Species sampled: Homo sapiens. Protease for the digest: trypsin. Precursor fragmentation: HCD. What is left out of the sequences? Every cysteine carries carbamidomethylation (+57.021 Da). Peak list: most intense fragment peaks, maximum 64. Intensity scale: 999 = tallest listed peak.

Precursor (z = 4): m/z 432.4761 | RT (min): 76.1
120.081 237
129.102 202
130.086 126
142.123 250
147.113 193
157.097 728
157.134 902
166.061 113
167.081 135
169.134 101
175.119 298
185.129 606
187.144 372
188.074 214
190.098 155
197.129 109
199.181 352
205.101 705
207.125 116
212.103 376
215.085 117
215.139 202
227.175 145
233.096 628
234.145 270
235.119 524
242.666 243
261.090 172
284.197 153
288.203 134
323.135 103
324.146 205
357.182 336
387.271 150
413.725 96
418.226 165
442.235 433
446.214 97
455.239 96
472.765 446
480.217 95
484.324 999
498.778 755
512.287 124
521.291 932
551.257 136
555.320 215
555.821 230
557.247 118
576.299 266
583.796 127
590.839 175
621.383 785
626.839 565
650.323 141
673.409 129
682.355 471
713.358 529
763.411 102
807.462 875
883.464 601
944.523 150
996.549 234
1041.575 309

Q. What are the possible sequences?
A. ITMEPNPHWHPVLR (confidence 99%)

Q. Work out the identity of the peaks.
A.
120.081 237 ?
129.102 202 ?
130.086 126 ?
142.123 250 ?
147.113 193 ?
157.097 728 ?
157.134 902 ?
166.061 113 ?
167.081 135 ?
169.134 101 ?
175.119 298 y1
185.129 606 ?
187.144 372 a2
188.074 214 ?
190.098 155 ?
197.129 109 b2-H2O
199.181 352 ?
205.101 705 ?
207.125 116 ?
212.103 376 ?
215.085 117 ?
215.139 202 b2
227.175 145 ?
233.096 628 ?
234.145 270 ?
235.119 524 ?
242.666 243 y4^2
261.090 172 ?
284.197 153 ?
288.203 134 y2
323.135 103 ?
324.146 205 ?
357.182 336 ?
387.271 150 y3
413.725 96 ?
418.226 165 y10^3
442.235 433 ?
446.214 97 PNPH internal
455.239 96 ?
472.765 446 y7^2
480.217 95 ?
484.324 999 y4
498.778 755 ?
512.287 124 ?
521.291 932 y8^2
551.257 136 ?
555.320 215 ?
555.821 230 ?
557.247 118 ?
576.299 266 parent^3
583.796 127 ?
590.839 175 ?
621.383 785 y5
626.839 565 y10^2
650.323 141 ?
673.409 129 ?
682.355 471 y11-H2O^2
713.358 529 ?
763.411 102 ?
807.462 875 y6
883.464 601 ?
944.523 150 y7
996.549 234 ?
1041.575 309 y8

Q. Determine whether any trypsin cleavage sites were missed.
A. Missed cleavages: none.